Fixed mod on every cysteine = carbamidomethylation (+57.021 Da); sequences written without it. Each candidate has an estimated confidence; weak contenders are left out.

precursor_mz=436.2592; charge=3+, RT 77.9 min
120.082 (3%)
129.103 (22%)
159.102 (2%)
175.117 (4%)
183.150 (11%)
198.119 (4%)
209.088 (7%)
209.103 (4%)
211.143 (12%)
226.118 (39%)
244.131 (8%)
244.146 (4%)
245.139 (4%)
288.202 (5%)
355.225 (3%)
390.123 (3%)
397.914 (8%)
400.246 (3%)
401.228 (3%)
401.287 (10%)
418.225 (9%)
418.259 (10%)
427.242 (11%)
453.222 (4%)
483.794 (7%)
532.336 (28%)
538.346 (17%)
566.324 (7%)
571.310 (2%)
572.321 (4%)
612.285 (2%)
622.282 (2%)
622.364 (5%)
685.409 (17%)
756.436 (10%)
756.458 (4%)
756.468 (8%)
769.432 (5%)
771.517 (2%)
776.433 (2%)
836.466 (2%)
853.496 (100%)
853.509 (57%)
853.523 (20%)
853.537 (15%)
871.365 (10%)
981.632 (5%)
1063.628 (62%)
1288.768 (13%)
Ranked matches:
1. DKPLPAFHLLR: near certain, 99%
PTMs: none | Mass error: +0.0 ppm | Explained intensity: 47% | Backbone bonds with an ion: 10 of 10 | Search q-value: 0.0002 | Taxon: Fasciola hepatica | Order not fixed by the main ion series: none
Explained peaks:
y1	175.117
y2	288.202
y3	401.287
y4	538.346
y5	685.409
y6	756.458
y7	853.509
y8++	483.794
y9	1063.628
y10+++	397.914
b2	244.131
b6	622.364
b7	769.432
y7-NH3	836.466
b2-H2O	226.118
internal PL-CO	183.150
internal PL	211.143
internal PAFH	453.222
imm. F	120.082

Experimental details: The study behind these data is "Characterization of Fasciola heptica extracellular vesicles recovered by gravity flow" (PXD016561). organism=Fasciola hepatica. Conditions of this sample: material: extracellular vesicles from excretory-secretory products; time: adult stage, 5 h culture; extract: gravity flow dialysis isolation. The protein sample was treated with trypsin for digestion.